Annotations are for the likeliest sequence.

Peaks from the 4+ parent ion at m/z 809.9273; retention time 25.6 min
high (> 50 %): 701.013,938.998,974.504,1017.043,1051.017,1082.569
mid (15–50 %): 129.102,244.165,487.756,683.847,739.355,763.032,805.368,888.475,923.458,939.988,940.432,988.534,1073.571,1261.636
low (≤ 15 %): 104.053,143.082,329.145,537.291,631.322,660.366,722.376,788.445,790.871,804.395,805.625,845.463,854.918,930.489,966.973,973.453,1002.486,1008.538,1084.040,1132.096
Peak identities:
  244.165 y2
  888.475 y16²⁺
  938.998 y17²⁺
  988.534 y18²⁺
  1017.043 y19²⁺
  1082.569 y20²⁺
  1132.096 y21²⁺
  788.445 b7
  845.463 b8
  974.504 b9
  487.756 b9²⁺
  1073.571 b10
  537.291 b10²⁺
  1261.636 b12
  631.322 b12²⁺
  129.102 y1-H2O
  930.489 y17-NH3²⁺
  1008.538 y19-NH3²⁺
  722.376 b14-H2O²⁺
  104.053 Imm-M
Match: VRFLGSQGEVMGVTGNTAIHLREPGEKEPK [fairly high, 90%]
Bond coverage: 9 of 29
From protein: Peptidase M42 family protein (Amuc_0537, B2UP05)
Residues: 104-133
Protein's organism: Akkermansia muciniphila
Residues whose order the peaks leave open: V1-Q7, G15-E28, P29-K30

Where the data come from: Sample organism: Akkermansia muciniphila ATCC BAA-835. Sample conditions: strain: MucT (ATCC BAA-835); material: cells; medium: basal medium; treatment: vehicle control; time: 21 h. Proteins were proteolysed with trypsin. Acquisition details: instrument Orbitrap Exploris 480, fragmentation HCD.